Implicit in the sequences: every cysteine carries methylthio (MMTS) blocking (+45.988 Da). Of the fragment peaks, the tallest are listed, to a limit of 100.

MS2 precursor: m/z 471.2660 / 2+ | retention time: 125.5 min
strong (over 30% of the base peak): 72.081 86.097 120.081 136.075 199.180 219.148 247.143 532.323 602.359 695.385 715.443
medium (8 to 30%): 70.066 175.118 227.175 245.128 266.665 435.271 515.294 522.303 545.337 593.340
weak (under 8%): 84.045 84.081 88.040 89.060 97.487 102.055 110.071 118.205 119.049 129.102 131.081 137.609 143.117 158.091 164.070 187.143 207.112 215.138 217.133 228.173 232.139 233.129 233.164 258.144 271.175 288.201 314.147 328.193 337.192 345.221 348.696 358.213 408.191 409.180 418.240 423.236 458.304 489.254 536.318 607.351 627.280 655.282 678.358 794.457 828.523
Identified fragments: [(70.066, "immonium P"), (72.081, "immonium V"), (86.097, "immonium L/I"), (120.081, "immonium F"), (136.075, "immonium Y"), (158.091, "y1-NH3"), (175.118, "y1"), (217.133, "internal PF-CO"), (219.148, "a2"), (245.128, "internal PF"), (247.143, "b2"), (266.665, "y4(2+)"), (271.175, "y2-NH3"), (288.201, "y2"), (358.213, "internal PFI"), (408.191, "internal YPF"), (418.240, "y3-NH3"), (435.271, "y3"), (515.294, "y4-NH3"), (532.323, "y4"), (678.358, "y5-NH3"), (695.385, "y5"), (794.457, "y6")]
Peptide matches:
#1 FVYPFIR (confident, 99%)
Molecular formula: C49H68N10O9; Precursor mass error: +0.4 ppm; Matched intensity: 68%; Backbone bonds with an ion: 6 of 6; Protein match: Peptide transporter PTR2 (PTR2, P32901); Order taken from the database: none
Probable co-eluting peptide: LLIGSIIGR, 2+, precursor 471.31. Ions: b2 227.175, y2 232.139, y3 345.221, y4 458.304, y5 545.337, y6 602.359, y7 715.443, y8 828.523

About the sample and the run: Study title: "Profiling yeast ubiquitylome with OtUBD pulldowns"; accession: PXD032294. The sample under study is from Saccharomyces cerevisiae. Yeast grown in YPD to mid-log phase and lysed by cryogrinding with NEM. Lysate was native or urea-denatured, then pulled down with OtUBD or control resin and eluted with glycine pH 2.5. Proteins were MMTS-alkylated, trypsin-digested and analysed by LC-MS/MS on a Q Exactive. Digest: trypsin. Spectrometer: Q Exactive.